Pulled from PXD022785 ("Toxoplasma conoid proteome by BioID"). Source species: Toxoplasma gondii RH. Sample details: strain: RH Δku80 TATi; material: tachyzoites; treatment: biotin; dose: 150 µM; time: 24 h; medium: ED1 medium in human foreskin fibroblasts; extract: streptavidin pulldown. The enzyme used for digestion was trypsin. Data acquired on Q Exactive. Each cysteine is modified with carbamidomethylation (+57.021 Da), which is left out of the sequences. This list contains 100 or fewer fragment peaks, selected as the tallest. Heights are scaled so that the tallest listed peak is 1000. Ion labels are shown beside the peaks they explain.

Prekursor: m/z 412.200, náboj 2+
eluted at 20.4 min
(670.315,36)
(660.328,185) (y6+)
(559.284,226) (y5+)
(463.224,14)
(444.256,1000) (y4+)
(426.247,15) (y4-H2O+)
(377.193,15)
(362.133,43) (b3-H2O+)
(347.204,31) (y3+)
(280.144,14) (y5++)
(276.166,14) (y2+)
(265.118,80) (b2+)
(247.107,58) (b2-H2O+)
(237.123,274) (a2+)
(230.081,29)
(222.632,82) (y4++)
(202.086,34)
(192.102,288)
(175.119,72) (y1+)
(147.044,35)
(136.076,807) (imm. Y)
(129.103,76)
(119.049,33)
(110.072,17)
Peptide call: YTDPATR, high, 99%
Elemental formula: C35H54N10O13
Explained intensity: 83%
Bonds covered: 6 of 6
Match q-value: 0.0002
Protein match: RRM domain-containing protein (BN1205_025340, B9PHI3)
Residues: 16-22
Residues the ladder does not order: none